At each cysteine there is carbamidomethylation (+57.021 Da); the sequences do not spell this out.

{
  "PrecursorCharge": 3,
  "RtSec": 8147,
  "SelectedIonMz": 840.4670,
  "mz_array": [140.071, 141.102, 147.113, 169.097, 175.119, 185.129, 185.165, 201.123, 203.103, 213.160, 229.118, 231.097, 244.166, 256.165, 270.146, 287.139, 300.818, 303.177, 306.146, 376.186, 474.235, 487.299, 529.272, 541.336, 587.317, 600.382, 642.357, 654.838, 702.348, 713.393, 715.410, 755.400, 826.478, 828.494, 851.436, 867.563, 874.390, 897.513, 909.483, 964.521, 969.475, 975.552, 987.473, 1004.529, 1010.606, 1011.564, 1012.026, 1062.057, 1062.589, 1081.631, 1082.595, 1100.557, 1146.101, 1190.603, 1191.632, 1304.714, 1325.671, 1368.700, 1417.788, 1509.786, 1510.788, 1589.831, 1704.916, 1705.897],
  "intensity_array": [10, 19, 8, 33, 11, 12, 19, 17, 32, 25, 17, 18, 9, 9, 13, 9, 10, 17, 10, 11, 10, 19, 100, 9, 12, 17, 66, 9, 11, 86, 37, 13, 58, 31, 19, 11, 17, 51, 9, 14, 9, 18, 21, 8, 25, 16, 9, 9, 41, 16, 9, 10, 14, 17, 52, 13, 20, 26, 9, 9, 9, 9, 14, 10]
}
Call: KALDLGTFTGYSALALALALPEAGR
Confidence: very high, 99%
Mods: none | Chemical formula: C115H187N29O34 | Error: -0.1 ppm | Explained intensity: 40% | Bonds covered: 12 of 24 | Protein match: Catechol-O-methyltransferase domain containing 1 (Predicted), isoform CRA_b (Comtd1_predicted, A6KKT6) | Position in protein: 105-129 | Species: Rattus norvegicus | Observed mass: 2518.379 Da | Residues the ladder does not order: K1-L5, G6-G10, Y11-A13, P21-E22, A23-G24
Annotated peaks: y1 = 175.119; y3 = 303.177; y5 = 529.272; y6 = 642.357; y7 = 713.393; y8 = 826.478; y9 = 897.513; y10 = 1010.606; y11 = 1081.631; b5 = 541.336; b10 = 1004.529; b13 = 1325.671; b15 = 1509.786; b15 2+ = 755.400; internal-ALA = 256.165; internal-GTF = 306.146; b15 iso1 = 1510.788

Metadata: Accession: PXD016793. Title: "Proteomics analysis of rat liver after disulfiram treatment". This one is from Rattus norvegicus. Sample details: strain: Sprague-Dawley; material: liver; treatment: disulfiram; dose: 100 mg/kg body weight; medium: standard diet; time: 12 weeks. Proteolytic enzyme: trypsin. Note that the data were acquired on Q Exactive with HCD fragmentation.